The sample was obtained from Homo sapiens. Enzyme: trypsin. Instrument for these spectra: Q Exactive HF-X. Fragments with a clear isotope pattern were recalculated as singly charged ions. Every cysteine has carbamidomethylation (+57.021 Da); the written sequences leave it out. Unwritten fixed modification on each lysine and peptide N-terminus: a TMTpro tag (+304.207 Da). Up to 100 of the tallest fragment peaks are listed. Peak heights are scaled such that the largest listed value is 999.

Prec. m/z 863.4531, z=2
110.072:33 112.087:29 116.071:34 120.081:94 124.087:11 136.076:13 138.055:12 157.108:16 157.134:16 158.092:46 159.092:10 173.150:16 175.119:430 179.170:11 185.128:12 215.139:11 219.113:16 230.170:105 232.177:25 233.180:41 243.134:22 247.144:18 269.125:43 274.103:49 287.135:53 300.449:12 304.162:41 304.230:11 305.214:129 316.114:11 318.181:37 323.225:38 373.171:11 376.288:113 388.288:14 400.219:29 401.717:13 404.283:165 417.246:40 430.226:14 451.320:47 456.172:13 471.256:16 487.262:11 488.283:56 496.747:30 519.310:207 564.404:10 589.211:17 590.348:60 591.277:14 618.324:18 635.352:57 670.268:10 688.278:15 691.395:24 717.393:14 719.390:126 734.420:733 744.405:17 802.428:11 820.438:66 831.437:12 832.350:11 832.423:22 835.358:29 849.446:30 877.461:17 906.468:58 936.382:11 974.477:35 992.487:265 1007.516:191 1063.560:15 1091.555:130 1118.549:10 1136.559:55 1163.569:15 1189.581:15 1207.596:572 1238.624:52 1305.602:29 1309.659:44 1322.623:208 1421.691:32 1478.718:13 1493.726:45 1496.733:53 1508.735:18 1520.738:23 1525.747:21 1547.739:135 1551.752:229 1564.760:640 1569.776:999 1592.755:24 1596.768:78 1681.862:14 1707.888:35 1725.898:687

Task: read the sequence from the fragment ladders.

At charge 2+, a precursor m/z of 863.4531 gives a neutral mass of 1724.892 Da.

Starting from water plus a proton (19.018), the y series reads from the C-terminus:
y1 175.119: +156.101 = R
y2 304.162: +129.043 = E
y3 417.246: +113.084 = L/I
y4 488.283: +71.037 = A
y5 635.352: +147.069 = F
y6 734.420: +99.068 = V
y7 849.446: +115.026 = D
y8 906.468: +57.022 = G
y9 1007.516: +101.048 = T
y10 1136.559: +129.043 = E
y11 1207.596: +71.037 = A
y12 1322.623: +115.027 = D
The gap from the last y ion to the whole peptide (MH+) is 403.28, which corresponds to V with the terminal +304.21

From the N-terminus, the b series, with one proton (1.007) as its origin:
b1 404.283: +403.276 = V with the terminal +304.21
b2 519.310: +115.027 = D
b3 590.348: +71.038 = A
b4 719.390: +129.042 = E
b5 820.438: +101.048 = T
b6 877.461: +57.023 = G
b7 992.487: +115.026 = D
b8 1091.555: +99.068 = V
b9 1238.624: +147.069 = F
b10 1309.659: +71.035 = A
From: last b ion; to: whole peptide (MH+ - H2O); difference: 398.23 = a gap, left open

The spectrum is assigned to VDAETGDVFAIER, calculated mass 1724.891 Da. Telling L from I takes more than these masses.

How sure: 99%
Peak identities: 112.09 imm(R-NH3), 120.08 imm(F), 157.11 y1-H2O, 157.13 internal AI-CO, 158.09 y1-NH3, 175.12 y1, 185.13 internal AI, 215.14 internal IE-CO, 219.11 internal FA, 243.13 internal IE, 247.14 internal VF, 274.10 internal TGD, 287.14 y2-NH3, 304.16 y2, 305.21 cleaved tag, 316.11 internal DAE, 318.18 internal VFA, 373.17 internal TGDV, 376.29 a1, 400.22 y3-NH3, 404.28 b1, 417.25 y3, 471.26 y4-NH3, 488.28 y4, 519.31 b2, 590.35 b3, 618.32 y5-NH3, 635.35 y5, 691.40 a4, 717.39 y6-NH3, 719.39 b4, 734.42 y6, 802.43 b5-H2O, 820.44 b5, 831.44 y7-H2O, 832.42 y7-NH3, 849.45 y7, 877.46 b6, 906.47 y8, 974.48 b7-H2O, 992.49 b7, 1007.52 y9, 1063.56 a8, 1091.56 b8, 1118.55 y10-H2O, 1136.56 y10, 1189.58 y11-H2O, 1207.60 y11, 1238.62 b9, 1305.60 y12-NH3, 1309.66 b10, 1322.62 y12, 1725.90 parent